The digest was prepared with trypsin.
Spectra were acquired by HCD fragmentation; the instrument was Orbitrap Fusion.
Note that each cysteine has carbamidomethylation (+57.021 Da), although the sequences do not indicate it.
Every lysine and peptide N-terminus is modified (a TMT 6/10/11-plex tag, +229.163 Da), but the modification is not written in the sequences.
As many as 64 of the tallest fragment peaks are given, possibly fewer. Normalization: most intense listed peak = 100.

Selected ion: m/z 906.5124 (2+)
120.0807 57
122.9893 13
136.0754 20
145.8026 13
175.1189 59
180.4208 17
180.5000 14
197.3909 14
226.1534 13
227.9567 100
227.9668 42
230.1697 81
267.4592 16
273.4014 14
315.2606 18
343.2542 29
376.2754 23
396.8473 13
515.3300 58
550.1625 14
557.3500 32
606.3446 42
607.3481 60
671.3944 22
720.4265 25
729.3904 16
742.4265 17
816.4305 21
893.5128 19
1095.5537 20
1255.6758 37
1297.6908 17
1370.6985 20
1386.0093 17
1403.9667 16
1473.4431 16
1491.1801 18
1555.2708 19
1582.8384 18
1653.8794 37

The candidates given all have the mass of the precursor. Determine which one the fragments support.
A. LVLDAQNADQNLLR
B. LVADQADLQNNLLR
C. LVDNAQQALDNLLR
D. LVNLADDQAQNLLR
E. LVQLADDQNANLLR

Option C. How many b and y ions match? 5 for A, 5 for B, 9 for C, 5 for D and 5 for E.

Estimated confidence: firm, 99%
Identified fragments:
175.1189  y1
230.1697  tag ion
315.2606  a1
343.2542  b1
515.3300  y4
557.3500  b3
671.3944  b4
742.4265  b5
1255.6758  y11
1297.6908  b10
1370.6985  y12